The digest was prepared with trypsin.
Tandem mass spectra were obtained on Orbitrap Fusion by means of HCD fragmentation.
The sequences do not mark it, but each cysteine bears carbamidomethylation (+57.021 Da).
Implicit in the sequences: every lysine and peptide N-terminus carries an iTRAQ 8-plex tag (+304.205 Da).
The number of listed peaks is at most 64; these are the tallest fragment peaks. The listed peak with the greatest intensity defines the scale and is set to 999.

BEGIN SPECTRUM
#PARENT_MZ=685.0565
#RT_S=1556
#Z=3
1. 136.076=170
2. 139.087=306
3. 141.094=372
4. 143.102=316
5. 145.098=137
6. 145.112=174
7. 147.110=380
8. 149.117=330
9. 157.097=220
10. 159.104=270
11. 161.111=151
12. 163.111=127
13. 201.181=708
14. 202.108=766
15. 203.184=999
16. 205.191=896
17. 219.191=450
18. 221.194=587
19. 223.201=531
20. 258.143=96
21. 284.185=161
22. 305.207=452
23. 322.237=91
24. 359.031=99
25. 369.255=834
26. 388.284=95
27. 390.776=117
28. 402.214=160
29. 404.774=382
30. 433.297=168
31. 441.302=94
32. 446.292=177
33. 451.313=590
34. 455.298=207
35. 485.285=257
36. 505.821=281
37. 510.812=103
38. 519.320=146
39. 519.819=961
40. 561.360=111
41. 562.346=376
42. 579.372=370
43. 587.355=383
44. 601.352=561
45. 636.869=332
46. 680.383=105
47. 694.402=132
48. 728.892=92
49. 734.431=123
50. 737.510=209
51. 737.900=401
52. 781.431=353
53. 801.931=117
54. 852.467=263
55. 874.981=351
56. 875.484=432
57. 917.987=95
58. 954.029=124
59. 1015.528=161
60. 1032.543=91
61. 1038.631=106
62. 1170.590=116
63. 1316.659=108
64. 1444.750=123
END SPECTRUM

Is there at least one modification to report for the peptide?
No reportable modification.

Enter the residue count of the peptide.
Peptide length = 10 residues.

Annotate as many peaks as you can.
y1 +K 451.31
y2 +Q 579.37
y3 +D 694.40
y4 +S 781.43
y5 +A 852.47
y6 +Y 1015.53
y9 +ATE 1316.66
b1 +K 737.51
b1^2+ 369.26
b2^2+ +A 404.77
b3^2+ +T 455.30
b4 +E 1038.63
b4^2+ 519.82
b5^2+ +Y 601.35
b6^2+ +A 636.87
b7^2+ +S 680.38
b8^2+ +D 737.90
b9^2+ +Q 801.93
y2-18 561.36
y2-17 562.35
b3-18^2+ 446.29
b4-18^2+ 510.81
b8-18^2+ 728.89
immonium Y 136.08

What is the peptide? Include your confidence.
KATEYASDQK
Match confidence: confident